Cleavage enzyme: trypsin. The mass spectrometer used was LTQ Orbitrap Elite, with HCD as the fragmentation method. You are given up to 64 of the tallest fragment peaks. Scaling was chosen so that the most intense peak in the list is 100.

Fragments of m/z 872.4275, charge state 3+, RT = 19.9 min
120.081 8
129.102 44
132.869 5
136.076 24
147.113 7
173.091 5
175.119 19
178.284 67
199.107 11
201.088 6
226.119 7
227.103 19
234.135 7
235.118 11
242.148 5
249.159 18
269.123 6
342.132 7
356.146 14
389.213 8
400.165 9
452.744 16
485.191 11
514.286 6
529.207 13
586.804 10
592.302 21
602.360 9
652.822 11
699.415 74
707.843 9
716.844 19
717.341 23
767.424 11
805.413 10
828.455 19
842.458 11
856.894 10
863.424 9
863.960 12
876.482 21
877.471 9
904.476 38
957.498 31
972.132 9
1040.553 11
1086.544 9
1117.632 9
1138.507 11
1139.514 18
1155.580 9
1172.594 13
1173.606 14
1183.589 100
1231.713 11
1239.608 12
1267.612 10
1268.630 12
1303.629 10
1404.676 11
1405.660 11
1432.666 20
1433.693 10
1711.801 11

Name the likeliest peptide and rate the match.
HPDRWIVPGGGMEPEEEPSVAAVR (very strong, 99%)

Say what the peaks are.
| m/z | ion |
|---|---|
| 1183.589 | y11 |
| 699.415 | y7 |
| 904.476 | b7 |
| 957.498 | y9 |
| 717.341 | b13²⁺ isotope |
| 876.482 | a7 |
| 592.302 | y11²⁺ |
| 1432.666 | b13 |
| 716.844 | b13²⁺ |
| 828.455 | y8 |
| 227.103 | internal-EP |
| 175.119 | y1 |
| 452.744 | b7²⁺ |
| 356.146 | internal-EPE |
| 1173.606 | b11 isotope |
| 1172.594 | b11 |
| 529.207 | internal-PGGGME |
| 1239.608 | y23²⁺ |
| 199.107 | internal-EP-CO |
| 485.191 | internal-EPEE |
| 1040.553 | b9-H2O |
| 1404.676 | a13 |
| 1711.801 | y17 |
| 235.118 | b2 |
| 586.804 | b11²⁺ |
| 805.413 | b6 |
| 1303.629 | b12 |
| 1155.580 | b11-NH3 |
| 602.360 | y6 |
| 707.843 | b13-H2O²⁺ |
| 400.165 | internal-PGGGM |
| 1086.544 | y10 |
| 269.123 | internal-PGGG |
| 242.148 | internal-VAA |

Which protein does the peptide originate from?
Diphosphoinositol polyphosphate phosphohydrolase 1 (Nudt3, Q9JI46), residues 42 to 65; the same sequence is also encoded elsewhere (other genes: 1).

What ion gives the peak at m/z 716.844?
You are looking at b13²⁺ at m/z 716.844, which corresponds to the first 13 residues (HPDRWIVPGGGME), charge 2+.

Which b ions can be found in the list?
b2, b6, b7, b11, b12 and b13.

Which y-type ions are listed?
y1, y6, y7, y8, y9, y10, y11, y17 and y23.